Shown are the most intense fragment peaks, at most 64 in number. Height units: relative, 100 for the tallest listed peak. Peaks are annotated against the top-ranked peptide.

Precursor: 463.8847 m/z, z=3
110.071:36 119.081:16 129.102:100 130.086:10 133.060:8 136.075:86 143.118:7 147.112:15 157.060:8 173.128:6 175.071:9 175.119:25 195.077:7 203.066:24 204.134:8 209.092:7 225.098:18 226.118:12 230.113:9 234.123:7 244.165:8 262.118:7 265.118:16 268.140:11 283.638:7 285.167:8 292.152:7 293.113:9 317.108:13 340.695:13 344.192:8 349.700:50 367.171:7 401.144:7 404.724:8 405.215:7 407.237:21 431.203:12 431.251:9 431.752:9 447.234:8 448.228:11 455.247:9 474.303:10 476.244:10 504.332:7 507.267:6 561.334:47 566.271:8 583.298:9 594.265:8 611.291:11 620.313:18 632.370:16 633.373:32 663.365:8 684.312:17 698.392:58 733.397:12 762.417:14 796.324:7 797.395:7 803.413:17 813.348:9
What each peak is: y1 +N 133.06, y4 +NKT 476.24, b2 +QR 285.17, b3 +Y 448.23, b4 +Y 611.29, b6 +SD 813.35, y3-H2O 344.19, y4-NH3 2+ 230.11, b2-NH3 268.14, b3-NH3 431.20, b4-NH3 594.27, b6-NH3 796.32, a4 583.30, imm(Y) 136.08
ID: QRYYSDTNKTN
Confidence: high
Could also be: none
Formula: C58H88N18O22; Calculated mass: 1388.6321 Da; Precursor mass error: +0.2 ppm; Intensity explained: 20%; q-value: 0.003; Protein: Electron transfer flavoprotein regulatory factor 1 (ETFRF1, Q6IPR1); Location: 80-90; Species: Homo sapiens; Measured neutral mass: 1388.632 Da

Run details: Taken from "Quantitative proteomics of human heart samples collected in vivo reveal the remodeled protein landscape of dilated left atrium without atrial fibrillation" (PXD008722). Source species: Homo sapiens. enzyme=trypsin. Precursors were fragmented using HCD; instrument: Q Exactive.